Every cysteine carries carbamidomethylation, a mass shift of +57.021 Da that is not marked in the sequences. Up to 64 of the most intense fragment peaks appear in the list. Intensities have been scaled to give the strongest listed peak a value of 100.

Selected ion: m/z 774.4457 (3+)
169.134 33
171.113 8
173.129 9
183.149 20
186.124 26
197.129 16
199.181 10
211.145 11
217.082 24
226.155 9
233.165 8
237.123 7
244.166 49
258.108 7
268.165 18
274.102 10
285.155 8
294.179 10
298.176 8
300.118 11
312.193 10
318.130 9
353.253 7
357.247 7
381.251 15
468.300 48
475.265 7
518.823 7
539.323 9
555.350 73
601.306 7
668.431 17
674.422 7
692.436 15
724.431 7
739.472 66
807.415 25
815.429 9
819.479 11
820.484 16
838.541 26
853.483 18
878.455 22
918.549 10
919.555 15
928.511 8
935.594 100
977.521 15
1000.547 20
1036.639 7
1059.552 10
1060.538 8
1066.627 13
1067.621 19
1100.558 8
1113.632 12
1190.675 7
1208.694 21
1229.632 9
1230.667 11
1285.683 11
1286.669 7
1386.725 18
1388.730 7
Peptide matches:
  GKPISLQEFLGDTPVALPTLPK [near certain]
Precursor error: +4.8 ppm; Matched intensity: 70%; Backbone bonds with an ion: 13 of 21; From protein: RRM domain-containing protein (100115497, A0A7M7M6K2); Location: 11-32; Organism: Nasonia vitripennis; Observed mass: 2320.315 Da; Residues the ladder does not order: G1-K2, P3-Q7, G11-D12, P18-T19, P21-K22
Fragment ions: y2 +PK 244.166, y3 +L 357.247, y5 +PT 555.350, y6 +L 668.431, y7 +A 739.472, y8 +V 838.541, y9 +P 935.594, y9²⁺ 468.300, y10 +T 1036.639, y10²⁺ 518.823, y12 +GD 1208.694, b2 +GK 186.124, b7 724.431, b8 +E 853.483, b9 +F 1000.547, b10 +L 1113.632, b12 +GD 1285.683, b13 +T 1386.725, y2-H2O 226.155, y12-H2O 1190.675, int PV-CO 169.134, int LG 171.113, int PI-CO 183.149, int PV 197.129, int PI 211.145, int DT 217.082, int QE 258.108, int PVA 268.165, int GDT 274.102, int LPT-H2O 294.179, int PIS 298.176, int LPT 312.193, int PVAL 381.251, int PISLQ 539.323
Likely co-fragmented peptide: GVQYLNEIKDSVVAGFQWAAK [z=3] - b3 285.155, y4 475.265, y7 807.415, y8 878.455, y9 977.521

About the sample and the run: The sample analysed here came from Nasonia vitripennis. The digest was prepared with trypsin. The instrument in this experiment was Q Exactive HF.